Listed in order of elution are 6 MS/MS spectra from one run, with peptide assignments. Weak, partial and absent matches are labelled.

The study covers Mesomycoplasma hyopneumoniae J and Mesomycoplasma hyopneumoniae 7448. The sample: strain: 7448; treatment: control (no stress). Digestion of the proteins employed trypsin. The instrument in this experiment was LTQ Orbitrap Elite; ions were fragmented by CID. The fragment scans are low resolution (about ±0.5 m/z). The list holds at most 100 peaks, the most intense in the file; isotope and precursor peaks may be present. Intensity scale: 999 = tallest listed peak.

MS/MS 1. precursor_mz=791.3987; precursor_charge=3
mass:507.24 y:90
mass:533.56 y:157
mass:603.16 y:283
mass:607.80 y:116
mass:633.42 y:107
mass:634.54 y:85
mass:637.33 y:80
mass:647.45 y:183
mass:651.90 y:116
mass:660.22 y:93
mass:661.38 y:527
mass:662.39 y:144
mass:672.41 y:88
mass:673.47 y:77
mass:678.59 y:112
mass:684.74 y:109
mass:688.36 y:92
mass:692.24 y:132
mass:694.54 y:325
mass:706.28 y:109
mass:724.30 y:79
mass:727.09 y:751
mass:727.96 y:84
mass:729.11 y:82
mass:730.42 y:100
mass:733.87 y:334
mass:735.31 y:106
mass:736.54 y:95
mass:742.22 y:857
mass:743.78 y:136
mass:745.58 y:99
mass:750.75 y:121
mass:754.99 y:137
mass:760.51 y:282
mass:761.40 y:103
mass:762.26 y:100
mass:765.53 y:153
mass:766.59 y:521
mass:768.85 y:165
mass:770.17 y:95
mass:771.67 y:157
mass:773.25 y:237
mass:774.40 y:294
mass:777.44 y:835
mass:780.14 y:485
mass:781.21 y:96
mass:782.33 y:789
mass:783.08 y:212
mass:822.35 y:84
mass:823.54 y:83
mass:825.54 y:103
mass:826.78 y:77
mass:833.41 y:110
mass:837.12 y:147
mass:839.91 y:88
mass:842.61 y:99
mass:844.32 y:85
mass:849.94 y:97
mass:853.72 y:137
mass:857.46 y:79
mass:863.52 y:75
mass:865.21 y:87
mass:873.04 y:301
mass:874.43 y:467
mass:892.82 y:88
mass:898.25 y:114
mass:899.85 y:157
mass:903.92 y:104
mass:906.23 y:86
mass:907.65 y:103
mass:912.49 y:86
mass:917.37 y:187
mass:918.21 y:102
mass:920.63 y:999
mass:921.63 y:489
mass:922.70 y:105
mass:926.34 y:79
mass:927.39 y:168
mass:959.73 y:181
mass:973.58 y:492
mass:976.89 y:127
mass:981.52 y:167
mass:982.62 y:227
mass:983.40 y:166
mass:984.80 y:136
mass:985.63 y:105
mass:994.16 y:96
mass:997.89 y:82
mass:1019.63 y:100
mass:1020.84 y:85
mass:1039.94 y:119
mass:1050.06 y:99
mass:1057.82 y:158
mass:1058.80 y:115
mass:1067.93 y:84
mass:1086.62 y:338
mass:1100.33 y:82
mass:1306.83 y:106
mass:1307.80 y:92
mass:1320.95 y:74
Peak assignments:
* 647.45 = y5
* 760.51 = y6 +I
* 874.43 = y7 +N
* 973.58 = y8 +V
* 1086.62 = y9 +L
* 672.41 = y11++ +EK
* 873.04 = y15++
* 994.16 = y17++ +NK
* 863.52 = b15++
* 920.63 = b16++ +N
* 857.46 = y7-NH3
* 724.30 = b6-H2O
* 761.40 = y6 isotope
First choice: (ac)-TIENKNASEEKLVNINENDR (low); TIENK(ac)NASEEKLVNINENDR (low)
Localization is not certain.
Protein match: PB1 domain-containing protein (MHJ_0662, Q4A926); Location: 257-276; Measured neutral mass: 2371.174 Da

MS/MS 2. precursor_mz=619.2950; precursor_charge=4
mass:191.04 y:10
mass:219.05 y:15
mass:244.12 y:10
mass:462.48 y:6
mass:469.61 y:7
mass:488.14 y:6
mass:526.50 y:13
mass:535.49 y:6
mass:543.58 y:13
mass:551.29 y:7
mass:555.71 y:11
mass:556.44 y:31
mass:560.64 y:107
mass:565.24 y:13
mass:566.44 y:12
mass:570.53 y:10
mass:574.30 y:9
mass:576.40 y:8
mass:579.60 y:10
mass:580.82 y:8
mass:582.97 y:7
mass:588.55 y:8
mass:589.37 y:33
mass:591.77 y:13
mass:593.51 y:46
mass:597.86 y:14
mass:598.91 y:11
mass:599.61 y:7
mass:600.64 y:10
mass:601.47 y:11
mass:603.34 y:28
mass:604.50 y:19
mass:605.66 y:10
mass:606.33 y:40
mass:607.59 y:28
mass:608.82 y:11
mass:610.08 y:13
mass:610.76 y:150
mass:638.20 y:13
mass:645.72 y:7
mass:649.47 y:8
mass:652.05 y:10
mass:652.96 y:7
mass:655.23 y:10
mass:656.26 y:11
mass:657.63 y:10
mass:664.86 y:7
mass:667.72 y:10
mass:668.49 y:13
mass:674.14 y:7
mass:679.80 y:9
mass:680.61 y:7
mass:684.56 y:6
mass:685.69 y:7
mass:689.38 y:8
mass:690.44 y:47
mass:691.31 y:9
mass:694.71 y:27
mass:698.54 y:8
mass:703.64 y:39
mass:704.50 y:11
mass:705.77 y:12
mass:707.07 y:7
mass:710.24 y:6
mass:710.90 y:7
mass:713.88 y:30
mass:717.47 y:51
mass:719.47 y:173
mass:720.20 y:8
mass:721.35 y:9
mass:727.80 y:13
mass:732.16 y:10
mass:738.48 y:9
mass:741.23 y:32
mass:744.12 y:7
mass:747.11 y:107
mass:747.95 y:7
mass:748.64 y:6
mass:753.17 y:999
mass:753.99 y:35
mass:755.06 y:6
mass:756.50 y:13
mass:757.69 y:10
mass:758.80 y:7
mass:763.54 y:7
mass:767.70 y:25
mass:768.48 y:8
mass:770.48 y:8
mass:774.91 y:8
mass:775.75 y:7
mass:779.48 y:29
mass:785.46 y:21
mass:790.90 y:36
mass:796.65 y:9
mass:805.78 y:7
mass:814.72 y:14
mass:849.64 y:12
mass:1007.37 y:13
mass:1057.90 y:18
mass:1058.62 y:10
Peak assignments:
* 703.64 = y11++
* 767.70 = y12++ +Q
* 719.47 = y18+++
* 753.17 = y19+++ +T
* 603.34 = b6-NH3
* 560.64 = y13-H2O+++ or y13-NH3+++
* 747.11 = y19-H2O+++ or y19-NH3+++
First choice: SMTSGRGTYQMQFNHYEIVPK (high)
Protein match: Elongation factor G (fusA, Q4AAQ6); Location: 658-678; Measured neutral mass: 2473.151 Da; Residues the ladder does not order: S1-M2, S4-Y9, M11-K21

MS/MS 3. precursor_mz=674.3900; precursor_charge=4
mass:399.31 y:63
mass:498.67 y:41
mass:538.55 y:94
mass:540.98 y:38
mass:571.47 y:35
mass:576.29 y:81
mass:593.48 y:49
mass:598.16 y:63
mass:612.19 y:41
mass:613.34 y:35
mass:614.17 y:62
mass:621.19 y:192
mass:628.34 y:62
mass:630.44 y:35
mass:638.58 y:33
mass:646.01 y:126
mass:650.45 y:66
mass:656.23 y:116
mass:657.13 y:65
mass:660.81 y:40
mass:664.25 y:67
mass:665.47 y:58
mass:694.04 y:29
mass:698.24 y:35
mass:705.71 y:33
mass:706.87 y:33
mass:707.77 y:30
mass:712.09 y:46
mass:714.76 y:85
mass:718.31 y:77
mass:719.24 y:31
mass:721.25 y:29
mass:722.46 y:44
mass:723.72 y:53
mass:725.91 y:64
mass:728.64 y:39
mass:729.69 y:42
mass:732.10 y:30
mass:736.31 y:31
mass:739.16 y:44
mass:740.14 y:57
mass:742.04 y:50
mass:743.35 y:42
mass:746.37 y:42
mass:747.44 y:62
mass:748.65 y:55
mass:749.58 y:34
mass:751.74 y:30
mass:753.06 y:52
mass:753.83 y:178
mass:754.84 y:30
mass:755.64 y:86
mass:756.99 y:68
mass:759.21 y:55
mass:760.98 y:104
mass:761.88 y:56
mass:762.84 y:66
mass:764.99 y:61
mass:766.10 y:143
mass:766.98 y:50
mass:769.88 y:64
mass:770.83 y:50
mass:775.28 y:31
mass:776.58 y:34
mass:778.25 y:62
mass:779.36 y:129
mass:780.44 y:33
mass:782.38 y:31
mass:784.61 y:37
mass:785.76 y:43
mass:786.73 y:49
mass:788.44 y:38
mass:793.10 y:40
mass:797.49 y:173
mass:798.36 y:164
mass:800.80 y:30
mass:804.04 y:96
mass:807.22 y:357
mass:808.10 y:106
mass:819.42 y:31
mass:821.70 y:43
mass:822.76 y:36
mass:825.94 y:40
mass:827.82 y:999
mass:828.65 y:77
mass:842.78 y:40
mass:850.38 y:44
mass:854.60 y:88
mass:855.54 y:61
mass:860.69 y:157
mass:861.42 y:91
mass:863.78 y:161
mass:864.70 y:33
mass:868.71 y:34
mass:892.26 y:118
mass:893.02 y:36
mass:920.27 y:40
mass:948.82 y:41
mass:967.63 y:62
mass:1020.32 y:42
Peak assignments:
* 628.34 = b6
* 714.76 = b14++
* 779.36 = b15++ +Q
* 807.22 = b16++ +G
First choice: NDTVVVLSGDDKGKQGAVLELIPAKK (very low)
Measured neutral mass: 2693.531 Da

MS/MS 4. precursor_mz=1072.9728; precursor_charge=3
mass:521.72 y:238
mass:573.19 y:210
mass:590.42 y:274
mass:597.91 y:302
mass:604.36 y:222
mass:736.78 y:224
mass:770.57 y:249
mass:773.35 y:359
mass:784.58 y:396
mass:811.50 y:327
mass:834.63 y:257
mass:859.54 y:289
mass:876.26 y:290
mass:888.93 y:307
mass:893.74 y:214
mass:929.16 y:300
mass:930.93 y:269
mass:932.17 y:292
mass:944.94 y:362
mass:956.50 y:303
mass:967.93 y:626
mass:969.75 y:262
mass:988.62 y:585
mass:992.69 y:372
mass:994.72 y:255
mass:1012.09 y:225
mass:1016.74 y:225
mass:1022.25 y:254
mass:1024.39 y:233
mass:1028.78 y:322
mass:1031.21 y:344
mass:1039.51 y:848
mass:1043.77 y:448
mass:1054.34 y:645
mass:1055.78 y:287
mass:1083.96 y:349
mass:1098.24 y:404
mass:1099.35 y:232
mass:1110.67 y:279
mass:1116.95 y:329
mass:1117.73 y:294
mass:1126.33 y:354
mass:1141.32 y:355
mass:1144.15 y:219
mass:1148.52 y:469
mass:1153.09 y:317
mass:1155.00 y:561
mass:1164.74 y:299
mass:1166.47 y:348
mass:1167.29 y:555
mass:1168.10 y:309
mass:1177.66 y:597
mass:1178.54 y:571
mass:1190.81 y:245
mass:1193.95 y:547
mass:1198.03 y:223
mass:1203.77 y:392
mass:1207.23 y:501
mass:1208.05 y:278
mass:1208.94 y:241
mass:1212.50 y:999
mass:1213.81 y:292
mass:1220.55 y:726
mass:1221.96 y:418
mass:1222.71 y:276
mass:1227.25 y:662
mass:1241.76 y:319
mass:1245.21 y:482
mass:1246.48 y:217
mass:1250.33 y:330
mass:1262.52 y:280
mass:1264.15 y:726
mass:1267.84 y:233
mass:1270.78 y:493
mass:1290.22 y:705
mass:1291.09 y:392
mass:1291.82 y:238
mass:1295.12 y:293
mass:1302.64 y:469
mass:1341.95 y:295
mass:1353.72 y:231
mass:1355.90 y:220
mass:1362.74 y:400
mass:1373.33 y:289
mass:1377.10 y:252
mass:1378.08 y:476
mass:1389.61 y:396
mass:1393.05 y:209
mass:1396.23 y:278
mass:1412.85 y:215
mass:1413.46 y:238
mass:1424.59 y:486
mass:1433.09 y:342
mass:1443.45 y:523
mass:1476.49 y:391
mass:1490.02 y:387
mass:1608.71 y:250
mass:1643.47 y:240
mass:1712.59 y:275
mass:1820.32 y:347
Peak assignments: no ion series assigned
First choice: no reliable match
Measured neutral mass: 3215.897 Da

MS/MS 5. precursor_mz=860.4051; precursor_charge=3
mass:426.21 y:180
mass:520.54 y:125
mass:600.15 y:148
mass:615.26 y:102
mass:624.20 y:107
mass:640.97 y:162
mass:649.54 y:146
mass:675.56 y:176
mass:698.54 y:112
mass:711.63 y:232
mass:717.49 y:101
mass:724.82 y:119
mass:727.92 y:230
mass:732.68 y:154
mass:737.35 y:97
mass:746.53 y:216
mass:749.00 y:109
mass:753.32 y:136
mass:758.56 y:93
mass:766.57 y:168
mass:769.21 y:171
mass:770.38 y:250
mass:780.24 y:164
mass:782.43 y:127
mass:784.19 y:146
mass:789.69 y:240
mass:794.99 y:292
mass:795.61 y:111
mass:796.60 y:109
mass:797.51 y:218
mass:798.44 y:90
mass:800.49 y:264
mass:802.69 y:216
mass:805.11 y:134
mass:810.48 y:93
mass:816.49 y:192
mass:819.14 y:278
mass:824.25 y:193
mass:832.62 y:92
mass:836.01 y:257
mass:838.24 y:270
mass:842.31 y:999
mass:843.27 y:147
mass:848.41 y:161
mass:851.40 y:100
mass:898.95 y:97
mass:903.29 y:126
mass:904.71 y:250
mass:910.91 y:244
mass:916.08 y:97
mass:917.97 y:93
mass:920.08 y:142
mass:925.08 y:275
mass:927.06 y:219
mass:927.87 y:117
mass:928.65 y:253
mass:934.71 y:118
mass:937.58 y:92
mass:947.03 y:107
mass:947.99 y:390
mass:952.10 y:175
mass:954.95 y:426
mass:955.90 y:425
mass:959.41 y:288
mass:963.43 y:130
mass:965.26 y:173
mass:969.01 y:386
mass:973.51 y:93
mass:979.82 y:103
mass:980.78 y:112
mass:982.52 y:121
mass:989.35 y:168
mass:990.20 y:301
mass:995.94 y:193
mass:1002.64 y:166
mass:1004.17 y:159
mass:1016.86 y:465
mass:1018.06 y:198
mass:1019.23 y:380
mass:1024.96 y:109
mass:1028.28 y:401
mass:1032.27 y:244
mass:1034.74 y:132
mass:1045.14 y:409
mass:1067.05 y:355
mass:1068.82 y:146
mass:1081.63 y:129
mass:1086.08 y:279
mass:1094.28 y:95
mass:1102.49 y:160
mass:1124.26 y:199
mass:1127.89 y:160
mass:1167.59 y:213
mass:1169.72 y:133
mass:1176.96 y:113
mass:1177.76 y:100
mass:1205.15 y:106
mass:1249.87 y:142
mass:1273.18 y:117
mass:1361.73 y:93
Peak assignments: no ion series assigned
First choice: none found
Measured neutral mass: 2578.193 Da

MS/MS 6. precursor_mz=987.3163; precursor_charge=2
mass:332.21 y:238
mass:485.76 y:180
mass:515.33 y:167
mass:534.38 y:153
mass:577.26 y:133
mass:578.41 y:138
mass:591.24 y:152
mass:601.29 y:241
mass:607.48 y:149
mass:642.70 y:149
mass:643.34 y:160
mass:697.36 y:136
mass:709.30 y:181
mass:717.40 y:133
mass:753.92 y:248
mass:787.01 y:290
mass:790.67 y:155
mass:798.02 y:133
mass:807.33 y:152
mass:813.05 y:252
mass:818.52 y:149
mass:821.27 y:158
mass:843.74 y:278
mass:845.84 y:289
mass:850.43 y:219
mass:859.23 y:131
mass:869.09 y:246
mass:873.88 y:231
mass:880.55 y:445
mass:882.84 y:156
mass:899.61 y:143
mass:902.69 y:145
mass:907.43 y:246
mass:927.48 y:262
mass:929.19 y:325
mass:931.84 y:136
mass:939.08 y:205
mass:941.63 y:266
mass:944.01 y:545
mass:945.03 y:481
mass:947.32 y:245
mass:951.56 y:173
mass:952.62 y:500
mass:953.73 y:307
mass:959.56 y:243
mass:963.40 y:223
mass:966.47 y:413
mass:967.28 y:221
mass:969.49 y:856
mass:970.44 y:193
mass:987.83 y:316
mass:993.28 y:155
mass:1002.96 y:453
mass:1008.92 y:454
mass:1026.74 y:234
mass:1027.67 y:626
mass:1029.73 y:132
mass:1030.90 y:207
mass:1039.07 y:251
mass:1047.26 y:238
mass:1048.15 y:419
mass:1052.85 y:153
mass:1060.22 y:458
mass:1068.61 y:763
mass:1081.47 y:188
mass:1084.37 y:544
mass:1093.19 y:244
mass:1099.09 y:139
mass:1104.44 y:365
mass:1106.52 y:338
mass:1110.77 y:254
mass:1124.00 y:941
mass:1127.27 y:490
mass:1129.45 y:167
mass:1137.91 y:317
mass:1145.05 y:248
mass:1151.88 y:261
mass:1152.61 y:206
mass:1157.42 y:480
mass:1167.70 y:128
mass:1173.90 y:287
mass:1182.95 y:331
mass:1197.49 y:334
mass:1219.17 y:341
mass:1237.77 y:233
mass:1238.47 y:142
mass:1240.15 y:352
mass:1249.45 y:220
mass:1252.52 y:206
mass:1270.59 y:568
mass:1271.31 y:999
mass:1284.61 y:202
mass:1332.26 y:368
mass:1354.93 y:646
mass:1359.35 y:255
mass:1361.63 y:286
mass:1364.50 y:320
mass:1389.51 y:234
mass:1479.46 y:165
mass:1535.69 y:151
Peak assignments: no ion series assigned
First choice: unidentified
Measured neutral mass: 1972.618 Da